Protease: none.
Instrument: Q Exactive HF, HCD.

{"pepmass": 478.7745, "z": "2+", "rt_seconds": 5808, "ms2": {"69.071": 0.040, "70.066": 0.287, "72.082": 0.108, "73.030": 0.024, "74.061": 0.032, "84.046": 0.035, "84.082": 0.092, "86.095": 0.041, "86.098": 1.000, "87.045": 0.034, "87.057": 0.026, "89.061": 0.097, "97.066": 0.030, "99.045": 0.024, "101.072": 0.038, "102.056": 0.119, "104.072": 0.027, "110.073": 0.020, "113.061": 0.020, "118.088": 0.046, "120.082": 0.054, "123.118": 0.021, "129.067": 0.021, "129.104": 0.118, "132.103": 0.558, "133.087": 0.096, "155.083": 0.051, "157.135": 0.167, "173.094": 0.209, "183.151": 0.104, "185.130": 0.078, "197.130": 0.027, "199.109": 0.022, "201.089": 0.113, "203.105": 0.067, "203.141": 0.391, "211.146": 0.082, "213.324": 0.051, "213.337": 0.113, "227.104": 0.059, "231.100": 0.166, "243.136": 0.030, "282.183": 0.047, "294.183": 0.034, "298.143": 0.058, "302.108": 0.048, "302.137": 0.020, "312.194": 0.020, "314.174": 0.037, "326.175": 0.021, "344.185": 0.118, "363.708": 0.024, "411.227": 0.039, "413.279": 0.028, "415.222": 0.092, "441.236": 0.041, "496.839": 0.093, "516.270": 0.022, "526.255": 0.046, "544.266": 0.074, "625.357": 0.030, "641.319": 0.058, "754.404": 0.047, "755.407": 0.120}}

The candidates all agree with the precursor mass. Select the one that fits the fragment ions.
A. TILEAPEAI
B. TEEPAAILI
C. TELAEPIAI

C, sequence TELAEPIAI. Matched b and y ions by option: 4 for A, 2 for B and 9 for C.

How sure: very high
Marked peaks:
Imm-P: 70.066
a1: 74.061
Imm-E-18: 84.046
Imm-L/I: 86.098
Imm-E: 102.056
y1: 132.103
internal AE-28: 173.094
internal PI-28: 183.151
y2-18: 185.130
internal EP-28: 199.109
internal AE: 201.089
a2: 203.105
y2: 203.141
internal PI: 211.146
internal EP: 227.104
b2: 231.100
internal EL: 243.136
internal PIA: 282.183
internal AEP: 298.143
internal ELA: 314.174
b3-18: 326.175
b3: 344.185
internal LAEP: 411.227
y4: 413.279
b4: 415.222
a5: 516.270
b5-18: 526.255
b5: 544.266
b6: 641.319
b7: 754.404